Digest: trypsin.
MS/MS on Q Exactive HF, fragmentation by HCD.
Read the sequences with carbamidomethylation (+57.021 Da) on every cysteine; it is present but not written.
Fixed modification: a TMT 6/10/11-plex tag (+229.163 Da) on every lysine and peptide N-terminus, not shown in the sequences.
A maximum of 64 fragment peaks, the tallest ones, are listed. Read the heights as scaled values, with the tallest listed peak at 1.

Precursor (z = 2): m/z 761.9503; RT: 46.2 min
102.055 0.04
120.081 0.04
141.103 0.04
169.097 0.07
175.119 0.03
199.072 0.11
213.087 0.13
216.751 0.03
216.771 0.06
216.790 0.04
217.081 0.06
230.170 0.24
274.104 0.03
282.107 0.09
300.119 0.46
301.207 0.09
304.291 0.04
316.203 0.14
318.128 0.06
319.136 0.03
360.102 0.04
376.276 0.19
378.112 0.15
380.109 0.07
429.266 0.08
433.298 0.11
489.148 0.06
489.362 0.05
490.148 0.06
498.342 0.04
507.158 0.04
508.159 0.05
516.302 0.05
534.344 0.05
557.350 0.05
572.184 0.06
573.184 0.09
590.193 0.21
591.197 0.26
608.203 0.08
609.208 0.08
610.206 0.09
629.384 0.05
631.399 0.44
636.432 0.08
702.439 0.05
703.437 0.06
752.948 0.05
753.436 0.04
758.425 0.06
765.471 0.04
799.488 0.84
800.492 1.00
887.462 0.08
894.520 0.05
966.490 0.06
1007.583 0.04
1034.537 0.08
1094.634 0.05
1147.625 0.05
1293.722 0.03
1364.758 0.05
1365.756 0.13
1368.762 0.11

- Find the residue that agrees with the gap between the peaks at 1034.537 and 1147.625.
  With a residue mass of 113.084, leucine or isoleucine (L/I) matches the gap of 113.088.

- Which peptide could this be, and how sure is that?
  AQSLEEFIK
Assignment confidence: 0.99

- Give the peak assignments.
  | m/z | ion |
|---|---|
| 230.170 | tag ion |
| 376.276 | y1 |
| 301.207 | b1 |
| 887.462 | b6 |
| 1034.537 | b7 |
| 429.266 | b2 |
| 636.432 | y3 |
| 758.425 | b5 |
| 489.362 | y2 |
| 1094.634 | y7 |
| 516.302 | b3 |
| 752.948 | precursor-H2O²⁺ |
| 894.520 | y5 |
| 1147.625 | b8 |
| 629.384 | b4 |
| 120.081 | imm. F |
| 753.436 | precursor-NH3²⁺ |
| 765.471 | y4 |
| 102.055 | imm. E |
| 1007.583 | y6 |

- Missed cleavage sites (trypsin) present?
  No missed sites.